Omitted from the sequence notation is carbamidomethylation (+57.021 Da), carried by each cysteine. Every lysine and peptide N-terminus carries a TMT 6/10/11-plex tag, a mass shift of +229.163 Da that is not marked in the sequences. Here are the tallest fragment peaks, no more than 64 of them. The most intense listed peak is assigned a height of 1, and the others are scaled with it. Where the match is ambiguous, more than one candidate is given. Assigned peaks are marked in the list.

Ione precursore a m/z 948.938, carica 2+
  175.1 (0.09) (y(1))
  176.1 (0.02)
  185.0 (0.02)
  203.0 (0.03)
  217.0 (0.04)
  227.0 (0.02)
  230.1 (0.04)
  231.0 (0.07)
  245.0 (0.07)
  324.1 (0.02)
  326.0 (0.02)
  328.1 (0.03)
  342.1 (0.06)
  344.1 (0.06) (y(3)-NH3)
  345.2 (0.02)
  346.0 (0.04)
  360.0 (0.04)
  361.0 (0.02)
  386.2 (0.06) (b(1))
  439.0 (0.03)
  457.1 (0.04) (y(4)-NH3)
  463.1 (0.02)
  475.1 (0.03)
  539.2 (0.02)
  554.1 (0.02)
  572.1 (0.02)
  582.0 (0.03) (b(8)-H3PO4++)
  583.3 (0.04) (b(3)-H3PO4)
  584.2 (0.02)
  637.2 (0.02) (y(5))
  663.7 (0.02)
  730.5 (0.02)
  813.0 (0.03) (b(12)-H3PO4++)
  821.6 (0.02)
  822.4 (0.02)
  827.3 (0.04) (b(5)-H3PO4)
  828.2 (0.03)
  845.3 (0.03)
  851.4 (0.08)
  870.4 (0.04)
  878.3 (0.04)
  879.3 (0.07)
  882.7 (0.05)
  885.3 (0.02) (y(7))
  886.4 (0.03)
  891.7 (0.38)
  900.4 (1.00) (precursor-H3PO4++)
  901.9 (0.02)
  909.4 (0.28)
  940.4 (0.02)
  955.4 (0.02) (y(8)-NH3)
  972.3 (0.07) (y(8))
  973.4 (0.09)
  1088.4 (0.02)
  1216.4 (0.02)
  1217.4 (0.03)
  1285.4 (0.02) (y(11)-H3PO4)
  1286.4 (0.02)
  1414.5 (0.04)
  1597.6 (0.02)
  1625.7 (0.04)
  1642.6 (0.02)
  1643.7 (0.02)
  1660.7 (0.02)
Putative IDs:
1. RQS[Phospho]EDSTFYLGER	80%
2. RQSEDS[Phospho]TFYLGER	20%
The peaks do not settle the modification site.
Protein match: Ceruloplasmin (CP, P00450)
Measured neutral mass: 1895.861 Da

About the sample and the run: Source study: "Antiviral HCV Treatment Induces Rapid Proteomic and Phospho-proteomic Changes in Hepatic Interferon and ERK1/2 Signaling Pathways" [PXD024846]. In terms of species, the sample is from Homo sapiens. The sample: material: liver biopsy; clinical group: chronic hepatitis C virus infection; treatment: before and after direct-acting antiviral therapy mixed in TMT plex. Tandem mass spectra were obtained on Orbitrap Fusion. Fragment m/z values are accurate only to about 0.5.